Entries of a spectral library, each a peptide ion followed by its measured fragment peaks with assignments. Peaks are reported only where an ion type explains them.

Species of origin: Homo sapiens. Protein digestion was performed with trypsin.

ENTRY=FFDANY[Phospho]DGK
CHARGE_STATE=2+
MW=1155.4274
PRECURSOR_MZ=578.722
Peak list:
267.1469 20.7% a2, 295.1407 2.8% b2, 319.1594 7.2% y3, 334.1383 2.3% internal FDA, 410.1719 3.0% b3, 496.6722 2.0% y8-NH3^2,
505.1856 4.6% y8^2, 562.1861 2.1% y4, 658.2333 4.1% y5-H2O, 659.2106 1.9% y5-NH3, 676.2382 20.2% y5, 747.2728 35.1% y6,
845.2796 13.0% y7-NH3, 862.2990 100.0% y7, 1009.3682 23.1% y8
END
Match probability: 99%